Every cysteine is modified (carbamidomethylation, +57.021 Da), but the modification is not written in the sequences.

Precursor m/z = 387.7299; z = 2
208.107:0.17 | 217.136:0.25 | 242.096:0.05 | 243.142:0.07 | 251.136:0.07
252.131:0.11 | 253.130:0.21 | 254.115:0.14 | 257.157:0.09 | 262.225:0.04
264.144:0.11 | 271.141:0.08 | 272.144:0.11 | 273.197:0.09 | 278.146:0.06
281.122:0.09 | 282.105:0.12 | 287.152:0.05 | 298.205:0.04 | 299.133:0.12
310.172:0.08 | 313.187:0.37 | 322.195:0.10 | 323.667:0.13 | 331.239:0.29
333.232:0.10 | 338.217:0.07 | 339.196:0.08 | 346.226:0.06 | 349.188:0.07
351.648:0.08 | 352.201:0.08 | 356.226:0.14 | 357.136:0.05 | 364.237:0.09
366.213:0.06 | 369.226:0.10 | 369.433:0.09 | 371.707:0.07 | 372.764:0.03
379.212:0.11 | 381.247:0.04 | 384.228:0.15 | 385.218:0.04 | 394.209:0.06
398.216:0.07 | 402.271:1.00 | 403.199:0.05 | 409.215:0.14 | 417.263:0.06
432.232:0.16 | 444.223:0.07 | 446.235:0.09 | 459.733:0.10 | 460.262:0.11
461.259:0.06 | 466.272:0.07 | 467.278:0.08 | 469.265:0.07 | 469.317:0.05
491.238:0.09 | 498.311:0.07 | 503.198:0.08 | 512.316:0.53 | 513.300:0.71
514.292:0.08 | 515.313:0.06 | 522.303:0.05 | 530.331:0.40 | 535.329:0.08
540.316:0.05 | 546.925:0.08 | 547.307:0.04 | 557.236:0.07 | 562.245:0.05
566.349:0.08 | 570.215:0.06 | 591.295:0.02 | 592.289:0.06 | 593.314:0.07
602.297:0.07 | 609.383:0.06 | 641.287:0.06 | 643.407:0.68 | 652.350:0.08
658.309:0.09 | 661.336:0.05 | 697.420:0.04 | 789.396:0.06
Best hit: MLQAALK (0.95)
PTMs: none; Formula: C34H63N9O9S; Theoretical neutral mass: 773.4469 Da; Matched intensity: 38%; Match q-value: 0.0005; Stretches of unproven order: A5-K7
Marked peaks: 402.271 [y4], 513.300 [y5-17], 643.407 [y6], 530.331 [y5], 313.187 [internal LQA], 331.239 [y3], 217.136 [a2], 379.212 [p-17(2+)], 257.157 [y5-17(2+)], 271.141 [internal QAA], 444.223 [b4]

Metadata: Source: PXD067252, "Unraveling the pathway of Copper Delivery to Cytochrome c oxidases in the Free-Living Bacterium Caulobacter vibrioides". The sample was prepared from Caulobacter vibrioides NA1000. Recorded for this sample: strain: NA1000; material: whole cells. Digested with trypsin. Instrument for these spectra: timsTOF Pro.